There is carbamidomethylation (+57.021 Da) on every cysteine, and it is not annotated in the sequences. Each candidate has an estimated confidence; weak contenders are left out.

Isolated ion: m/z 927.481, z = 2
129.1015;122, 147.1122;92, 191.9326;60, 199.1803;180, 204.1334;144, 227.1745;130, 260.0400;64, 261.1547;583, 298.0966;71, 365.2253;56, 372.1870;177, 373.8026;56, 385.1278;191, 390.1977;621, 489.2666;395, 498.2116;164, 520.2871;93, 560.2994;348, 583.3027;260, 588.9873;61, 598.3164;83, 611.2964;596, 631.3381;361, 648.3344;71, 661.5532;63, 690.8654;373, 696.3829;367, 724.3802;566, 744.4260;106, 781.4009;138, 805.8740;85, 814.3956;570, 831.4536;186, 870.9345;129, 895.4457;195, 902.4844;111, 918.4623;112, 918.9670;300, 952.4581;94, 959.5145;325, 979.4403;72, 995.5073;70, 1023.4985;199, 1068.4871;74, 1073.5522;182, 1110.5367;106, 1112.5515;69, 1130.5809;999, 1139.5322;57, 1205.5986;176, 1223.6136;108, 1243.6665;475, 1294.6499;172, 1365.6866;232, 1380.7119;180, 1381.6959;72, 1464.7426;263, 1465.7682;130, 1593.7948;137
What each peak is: 147.1122 y1 +K, 204.1334 y2 +G, 261.1547 y3 +G, 390.1977 y4 +E, 489.2666 y5 +V, 560.2994 y6 +A, 631.3381 y7 +A, 744.4260 y8 +I, 831.4536 y9 +S, 902.4844 y10 +A, 959.5145 y11 +G, 1073.5522 y12 +N, 1130.5809 y13 +G, 1243.6665 y14 +L, 1380.7119 y15 +H, 690.8654 y15++, 814.3956 y17++ +SC, 870.9345 y18++ +I, 227.1745 b2 +LI, 611.2964 b5 +SCH, 724.3802 b6 +L, 781.4009 b7 +G, 895.4457 b8 +N, 952.4581 b9 +G, 1023.4985 b10 +A, 1110.5367 b11 +S, 1223.6136 b12 +I, 1294.6499 b13 +A, 1365.6866 b14 +A, 1464.7426 b15 +V, 1593.7948 b16 +E, 129.1015 y1-H2O, 372.1870 y4-H2O, 1112.5515 y13-H2O, 805.8740 y17-NH3++, 1205.5986 b12-H2O, 199.1803 a2, 583.3027 a5, 696.3829 a6, 995.5073 a10, 918.4623 precursor-H2O++, 918.9670 precursor-NH3++, 298.0966 int CH, 385.1278 int SCH, 498.2116 int ISCH
Possible peptides:
1) LISCHLGNGASIAAVEGGK, probability 99%
Modifications: only the fixed ones; Formula: C78H132N24O26S; Calculated monoisotopic mass: 1852.9465 Da; Share of listed intensity explained: 92%; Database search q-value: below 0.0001

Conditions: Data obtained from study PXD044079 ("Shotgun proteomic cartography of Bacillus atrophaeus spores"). In terms of species, the sample is from Bacillus atrophaeus ATCC 9372. Shotgun proteomics was used to catalogue the proteome of Bacillus atrophaeus spores, a biological indicator used to test decontamination procedures. Four spore protein samples were analysed. Experimental condition: strain: ATCC 9372; material: spores; extract: SDS-PAGE single band, trypsin digest. Proteolysis: trypsin. Which instrument? Q Exactive HF.